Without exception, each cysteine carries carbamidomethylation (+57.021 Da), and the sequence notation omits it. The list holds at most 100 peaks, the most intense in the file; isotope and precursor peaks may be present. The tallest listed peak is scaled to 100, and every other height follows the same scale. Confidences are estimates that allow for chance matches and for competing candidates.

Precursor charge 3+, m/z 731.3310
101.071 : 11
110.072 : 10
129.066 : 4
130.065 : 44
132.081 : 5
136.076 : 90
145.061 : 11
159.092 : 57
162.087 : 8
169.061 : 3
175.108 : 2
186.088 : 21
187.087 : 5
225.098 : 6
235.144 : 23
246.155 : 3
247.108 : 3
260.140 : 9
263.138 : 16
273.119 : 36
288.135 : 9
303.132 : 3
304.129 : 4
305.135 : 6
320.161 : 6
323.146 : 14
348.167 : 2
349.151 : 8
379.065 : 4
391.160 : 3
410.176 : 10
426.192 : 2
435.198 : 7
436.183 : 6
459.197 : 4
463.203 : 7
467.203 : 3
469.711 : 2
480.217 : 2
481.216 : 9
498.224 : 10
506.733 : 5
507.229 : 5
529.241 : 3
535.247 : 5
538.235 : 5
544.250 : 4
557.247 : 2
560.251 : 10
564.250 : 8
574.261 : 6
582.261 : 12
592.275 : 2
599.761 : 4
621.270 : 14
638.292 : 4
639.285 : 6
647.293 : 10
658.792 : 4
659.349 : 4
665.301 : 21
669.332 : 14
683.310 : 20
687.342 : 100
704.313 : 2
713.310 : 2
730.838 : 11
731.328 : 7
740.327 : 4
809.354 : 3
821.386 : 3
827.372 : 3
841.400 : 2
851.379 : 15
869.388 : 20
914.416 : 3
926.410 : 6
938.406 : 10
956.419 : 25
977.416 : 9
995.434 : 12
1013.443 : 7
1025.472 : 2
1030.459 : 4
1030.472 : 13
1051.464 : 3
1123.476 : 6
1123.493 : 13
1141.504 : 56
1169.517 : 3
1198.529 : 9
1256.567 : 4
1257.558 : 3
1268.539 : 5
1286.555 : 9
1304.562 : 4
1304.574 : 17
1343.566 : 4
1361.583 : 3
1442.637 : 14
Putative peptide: none found
Observed mass: 2190.971 Da

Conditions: The sample derives from Homo sapiens. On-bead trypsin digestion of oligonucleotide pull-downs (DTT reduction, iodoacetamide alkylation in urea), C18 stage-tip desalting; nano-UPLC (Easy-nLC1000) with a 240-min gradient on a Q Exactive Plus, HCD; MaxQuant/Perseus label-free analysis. Proteolytic enzyme: trypsin. Note that fragments of known charge are reported as if singly charged.